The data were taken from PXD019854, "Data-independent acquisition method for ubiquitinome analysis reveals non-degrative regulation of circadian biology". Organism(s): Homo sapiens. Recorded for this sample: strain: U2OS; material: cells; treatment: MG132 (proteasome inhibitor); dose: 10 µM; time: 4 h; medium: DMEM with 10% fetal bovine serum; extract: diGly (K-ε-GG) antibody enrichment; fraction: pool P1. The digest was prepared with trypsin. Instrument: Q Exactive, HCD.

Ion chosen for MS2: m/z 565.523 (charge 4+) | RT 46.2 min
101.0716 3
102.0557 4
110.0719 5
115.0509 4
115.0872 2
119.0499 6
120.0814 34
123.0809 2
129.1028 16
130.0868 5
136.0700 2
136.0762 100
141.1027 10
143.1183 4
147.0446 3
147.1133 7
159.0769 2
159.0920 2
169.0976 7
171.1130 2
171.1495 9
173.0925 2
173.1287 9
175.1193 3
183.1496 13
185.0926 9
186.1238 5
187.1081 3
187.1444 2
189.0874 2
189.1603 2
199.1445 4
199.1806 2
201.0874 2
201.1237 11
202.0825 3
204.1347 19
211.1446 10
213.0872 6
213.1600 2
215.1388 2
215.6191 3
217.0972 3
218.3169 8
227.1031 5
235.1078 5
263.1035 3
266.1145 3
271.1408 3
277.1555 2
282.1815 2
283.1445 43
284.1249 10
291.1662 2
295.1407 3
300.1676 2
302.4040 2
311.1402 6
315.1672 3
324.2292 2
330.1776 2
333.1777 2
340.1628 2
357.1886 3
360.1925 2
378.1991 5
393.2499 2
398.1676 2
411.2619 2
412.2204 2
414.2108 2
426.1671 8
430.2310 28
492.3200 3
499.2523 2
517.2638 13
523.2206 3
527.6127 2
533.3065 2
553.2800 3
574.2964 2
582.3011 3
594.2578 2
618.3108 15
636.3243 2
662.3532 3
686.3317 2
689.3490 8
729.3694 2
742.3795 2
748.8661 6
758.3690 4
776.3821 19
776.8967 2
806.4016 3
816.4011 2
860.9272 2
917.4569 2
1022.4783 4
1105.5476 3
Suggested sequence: YFDPANGK(+114.04)FSK(+114.04)SATSPEGK (fairly confident)
Modifications: a diglycine remnant of ubiquitin on K8 and a diglycine remnant of ubiquitin on K11
Monoisotopic mass: 2258.0604 Da
Matched intensity: 70%
Bonds covered: 13 of 18
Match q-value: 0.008
Taxon: Homo sapiens
Order not shown by the fragments: Y1-F2, N6-F9, S10-K11
What each peak is: 147.1133 [y1+]; 204.1347 [y2+]; 333.1777 [y3+]; 430.2310 [y4+]; 215.6191 [y4++]; 517.2638 [y5+]; 618.3108 [y6+]; 689.3490 [y7+]; 776.3821 [y8+]; 1105.5476 [y10+]; 553.2800 [y10++]; 917.4569 [y16++]; 311.1402 [b2+]; 426.1671 [b3+]; 523.2206 [b4+]; 594.2578 [b5+]; 129.1028 [y1-H2O+]; 130.0868 [y1-NH3+]; 186.1238 [y2-H2O+]; 187.1081 [y2-NH3+]; 315.1672 [y3-H2O+]; 412.2204 [y4-H2O+]; 499.2523 [y5-H2O+]; 758.3690 [y8-H2O+]; 283.1445 [a2+]; 398.1676 [a3+]; 141.1027 [internal-PA-CO]; 159.0769 [internal-SA]; 169.0976 [internal-PA]; 173.0925 [internal-AT]; 185.0926 [internal-SP]; 189.0874 [internal-TS]; 213.0872 [internal-DP]; 217.0972 [internal-FS-H2O]; 227.1031 [internal-PE]; 235.1078 [internal-FS]; 263.1035 [internal-FD]; 284.1249 [internal-DPA]; 300.1676 [internal-GK(+114.04)]; 330.1776 [internal-SK(+114.04)]; 340.1628 [internal-PANG]; 414.2108 [internal-NGK(+114.04)]; 582.3011 [internal-PANGK(+114.04)]; 729.3694 [internal-PANGK(+114.04)F]; 102.0557 [Imm-E]; 120.0814 [Imm-F]; 136.0762 [Imm-Y]